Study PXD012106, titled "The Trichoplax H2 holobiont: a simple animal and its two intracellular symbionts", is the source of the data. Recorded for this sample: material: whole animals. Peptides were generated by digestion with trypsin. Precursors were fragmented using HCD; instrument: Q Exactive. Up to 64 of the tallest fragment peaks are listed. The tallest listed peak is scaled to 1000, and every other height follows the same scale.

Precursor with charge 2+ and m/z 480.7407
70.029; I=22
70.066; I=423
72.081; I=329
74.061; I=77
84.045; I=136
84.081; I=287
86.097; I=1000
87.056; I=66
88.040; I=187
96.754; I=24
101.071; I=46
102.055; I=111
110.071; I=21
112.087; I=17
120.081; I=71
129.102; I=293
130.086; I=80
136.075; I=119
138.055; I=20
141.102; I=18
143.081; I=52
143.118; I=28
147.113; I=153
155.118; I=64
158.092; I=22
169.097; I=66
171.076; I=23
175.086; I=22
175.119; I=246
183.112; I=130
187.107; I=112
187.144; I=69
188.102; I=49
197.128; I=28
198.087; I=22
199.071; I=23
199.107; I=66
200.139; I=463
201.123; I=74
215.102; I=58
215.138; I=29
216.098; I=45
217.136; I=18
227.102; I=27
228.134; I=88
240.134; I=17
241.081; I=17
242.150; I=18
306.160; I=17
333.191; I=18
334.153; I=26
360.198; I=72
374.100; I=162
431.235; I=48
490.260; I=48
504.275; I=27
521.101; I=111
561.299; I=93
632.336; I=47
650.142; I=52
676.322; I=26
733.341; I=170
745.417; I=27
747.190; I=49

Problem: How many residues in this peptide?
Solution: Residues: 9.

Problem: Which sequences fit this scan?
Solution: NLGDASLDR (0.99)

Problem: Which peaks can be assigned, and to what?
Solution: 86.097 Imm-L/I; 87.056 a1; 88.040 Imm-D; 112.087 Imm-R-NH3; 158.092 y1-NH3; 175.119 y1; 200.139 a2; 228.134 b2; 490.260 y4; 561.299 y5; 676.322 y6; 733.341 y7

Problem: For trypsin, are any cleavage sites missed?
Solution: Zero missed sites.

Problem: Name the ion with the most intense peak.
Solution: m/z: 86.097 | Ion: Imm-L/I | Description: the immonium ion of leucine or isoleucine

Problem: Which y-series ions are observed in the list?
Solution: y1, y4, y5, y6 and y7.